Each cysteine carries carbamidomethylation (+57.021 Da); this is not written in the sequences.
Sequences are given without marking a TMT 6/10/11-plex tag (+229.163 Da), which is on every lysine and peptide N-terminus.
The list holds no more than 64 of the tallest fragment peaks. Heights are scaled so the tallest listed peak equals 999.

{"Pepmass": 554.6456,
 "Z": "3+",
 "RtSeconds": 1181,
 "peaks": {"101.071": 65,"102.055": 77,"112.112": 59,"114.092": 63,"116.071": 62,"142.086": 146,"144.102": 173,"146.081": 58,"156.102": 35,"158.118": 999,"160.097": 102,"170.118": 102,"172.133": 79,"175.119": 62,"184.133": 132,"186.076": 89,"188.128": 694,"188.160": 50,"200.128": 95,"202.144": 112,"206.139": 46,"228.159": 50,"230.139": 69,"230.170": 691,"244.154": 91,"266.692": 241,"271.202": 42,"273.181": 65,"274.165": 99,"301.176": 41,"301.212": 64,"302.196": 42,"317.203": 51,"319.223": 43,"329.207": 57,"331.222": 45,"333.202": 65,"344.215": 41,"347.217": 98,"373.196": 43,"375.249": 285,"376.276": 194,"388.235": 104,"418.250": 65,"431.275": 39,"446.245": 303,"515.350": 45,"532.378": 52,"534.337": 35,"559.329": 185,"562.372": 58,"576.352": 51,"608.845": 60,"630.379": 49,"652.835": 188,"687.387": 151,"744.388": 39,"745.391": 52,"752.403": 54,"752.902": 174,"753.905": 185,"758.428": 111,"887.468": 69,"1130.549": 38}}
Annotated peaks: 376.28 [y1 +K], 532.38 [y2 +R], 266.69 [y2^2+], 388.24 [y4^2+ +QD], 608.85 [y8^2+], 317.20 [b1 +S], 446.25 [b2 +E], 559.33 [b3 +I], 687.39 [b4 +Q], 758.43 [b5 +A], 887.47 [b6 +E], 1130.55 [b8 +QD], 515.35 [y2-17], 630.38 [y3-17], 418.25 [a2], 101.07 [imm Q], 102.06 [imm E], 230.17 [cleaved tag]
Proposed peptide: SEIQAEQDRK
Estimated confidence: 0.99
Other possibilities: none close
Molecular formula: C64[13C]8H122N18[15N]2O24; Precursor mass error: -0.0 ppm; Share of listed intensity explained: 33%; Bond coverage: 8 of 9; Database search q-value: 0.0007; Precursor neutral mass: 1660.915 Da

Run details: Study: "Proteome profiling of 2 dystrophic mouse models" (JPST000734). Species sampled: Mus musculus. Sample conditions: strain: C57BL/6 background; material: tibialis anterior muscle; health: mixed: healthy and Duchenne muscular dystrophy models; multiplexed genotypes: wild type, mdx, mdx52 (3 mice each); fraction: IEF fraction 59. Protease for the digest: trypsin. Acquisition: HCD on Q Exactive.